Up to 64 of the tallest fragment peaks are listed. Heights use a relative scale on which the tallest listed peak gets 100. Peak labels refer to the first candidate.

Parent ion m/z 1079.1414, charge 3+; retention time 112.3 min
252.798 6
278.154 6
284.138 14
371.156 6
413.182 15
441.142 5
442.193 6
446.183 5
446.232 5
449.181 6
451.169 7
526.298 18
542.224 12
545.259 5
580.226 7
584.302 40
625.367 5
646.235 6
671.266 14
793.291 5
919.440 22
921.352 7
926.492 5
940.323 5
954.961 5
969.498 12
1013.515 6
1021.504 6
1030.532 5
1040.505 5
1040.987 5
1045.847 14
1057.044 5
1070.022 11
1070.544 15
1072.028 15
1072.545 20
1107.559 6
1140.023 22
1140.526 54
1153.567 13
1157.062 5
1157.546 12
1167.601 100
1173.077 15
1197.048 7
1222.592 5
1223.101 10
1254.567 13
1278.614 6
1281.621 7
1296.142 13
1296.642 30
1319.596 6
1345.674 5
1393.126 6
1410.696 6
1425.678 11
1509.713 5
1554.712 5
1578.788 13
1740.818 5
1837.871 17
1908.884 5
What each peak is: 526.298 [y4], 625.367 [y5], 926.492 [y8], 1013.515 [y9], 1070.544 [y10], 1167.601 [y11], 584.302 [y11²⁺], 1296.642 [y12], 1425.678 [y13], 1554.712 [y14], 1740.818 [y15], 1837.871 [y16], 919.440 [y16²⁺], 1908.884 [y17], 954.961 [y17²⁺], 1040.987 [y19²⁺], 1140.023 [y21²⁺], 1197.048 [y22²⁺], 1319.596 [y24²⁺], 1393.126 [y25²⁺], 451.169 [b4], 1278.614 [y12-H2O], 580.226 [b5-H2O], 940.323 [b8-NH3], 284.138 [PW internal], 371.156 [PTGD internal], 413.182 [PWE internal], 442.193 [PTGDA internal], 542.224 [PWEE internal], 671.266 [PWEEE internal], 1140.526 [y21²⁺ isotope]
Suggested sequence: SMMTFMNNPTGDAPWEEEPGSSDVVHLEK
How sure: 99%
Modifications: none | Molecular formula: C138H207N35O49S3 | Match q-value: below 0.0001 | Species: Nematostella vectensis | Stretches of unproven order: S1-T4, M6-N7, P9-T10, G11-D12, S22-V24, H26-K29

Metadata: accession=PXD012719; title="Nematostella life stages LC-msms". The material is from Nematostella vectensis. Protease used: trypsin. The instrument in this experiment was Q Exactive; ions were fragmented by HCD.